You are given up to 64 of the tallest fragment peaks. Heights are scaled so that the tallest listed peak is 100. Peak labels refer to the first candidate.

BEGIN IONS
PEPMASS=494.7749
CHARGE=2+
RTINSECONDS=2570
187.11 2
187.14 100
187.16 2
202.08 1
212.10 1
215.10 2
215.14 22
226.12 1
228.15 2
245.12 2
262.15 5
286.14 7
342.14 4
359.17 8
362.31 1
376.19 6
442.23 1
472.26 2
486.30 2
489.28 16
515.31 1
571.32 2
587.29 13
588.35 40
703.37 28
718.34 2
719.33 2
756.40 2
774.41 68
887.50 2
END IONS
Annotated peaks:
262.15,y2
376.19,y3
489.28,y4
588.35,y5
703.37,y6
774.41,y7
887.50,y8
215.14,b2
245.12,y2-NH3
359.17,y3-NH3
472.26,y4-NH3
571.32,y5-NH3
756.40,y7-H2O
187.14,a2
187.11,internal-DV-CO
202.08,internal-NS
215.10,internal-DV
286.14,internal-ADV
442.23,internal-DVLN
Top hit: TLADVLNSR [99%]
Modified residues: none | Monoisotopic mass: 987.5349 Da | Precursor mass error: +0.3 ppm | Bond coverage: 7 of 8 | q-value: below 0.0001 | Protein match: Uncharacterized protein (LMXM_19_0520, E9AS04) | Protein positions: 183-191 | Taxon: Leishmania mexicana | Measured neutral mass: 987.535 Da | Residues whose order the peaks leave open: S8-R9

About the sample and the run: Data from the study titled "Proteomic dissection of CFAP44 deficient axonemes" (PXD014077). Sample source (organism): Leishmania mexicana MHOM/GT/2001/U1103. Experimental condition: strain: MHOM/GT/2001/U1103 Cas9 T7; material: flagellar skeletons (axonemes) of promastigotes; genotype: parental (Cas9 T7); extract: detergent- and salt-insoluble flagellar skeleton fraction. The digest was prepared with trypsin. Instrument and fragmentation method: Q Exactive, HCD.